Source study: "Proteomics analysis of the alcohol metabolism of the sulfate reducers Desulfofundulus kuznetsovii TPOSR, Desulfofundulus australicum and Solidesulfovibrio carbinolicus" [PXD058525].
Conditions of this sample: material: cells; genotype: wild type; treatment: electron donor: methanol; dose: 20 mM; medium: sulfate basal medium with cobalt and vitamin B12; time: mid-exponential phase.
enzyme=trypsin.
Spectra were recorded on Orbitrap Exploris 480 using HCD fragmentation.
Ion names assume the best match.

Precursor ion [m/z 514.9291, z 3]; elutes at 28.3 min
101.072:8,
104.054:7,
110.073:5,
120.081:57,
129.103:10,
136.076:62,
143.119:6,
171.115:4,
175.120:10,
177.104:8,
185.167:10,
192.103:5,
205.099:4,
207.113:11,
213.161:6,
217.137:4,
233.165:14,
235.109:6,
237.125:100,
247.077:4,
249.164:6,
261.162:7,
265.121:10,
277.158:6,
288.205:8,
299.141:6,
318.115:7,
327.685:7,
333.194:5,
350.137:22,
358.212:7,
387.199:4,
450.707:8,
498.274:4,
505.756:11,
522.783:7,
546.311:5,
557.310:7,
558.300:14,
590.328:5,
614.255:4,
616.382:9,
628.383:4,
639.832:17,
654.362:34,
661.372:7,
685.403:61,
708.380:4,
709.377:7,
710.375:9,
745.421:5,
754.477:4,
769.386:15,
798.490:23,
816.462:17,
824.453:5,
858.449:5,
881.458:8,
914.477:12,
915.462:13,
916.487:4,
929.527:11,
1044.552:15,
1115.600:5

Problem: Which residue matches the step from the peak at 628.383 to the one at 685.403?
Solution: The difference is 57.020, which corresponds to glycine (G), residue mass 57.021.

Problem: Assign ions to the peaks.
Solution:
ion	m/z
y5	628.383
y6	685.403
y7	798.490
y8	929.527
y9	1044.552
y9++	522.783
y10	1115.600
y10++	558.300
y11++	639.832
b2	265.121
b5	614.255
y1-H2O	129.103
y4-NH3	498.274
a2	237.125
int. LG-CO	143.119
int. LG	171.115
int. YA-CO	207.113
int. YA	235.109
int. DM	247.077
int. ADM	318.115
int. YAD	350.137
imm. M	104.054
imm. Y	136.076

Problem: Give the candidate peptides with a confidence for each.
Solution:
  TYYADMLGIPRDK (prob. 0.99)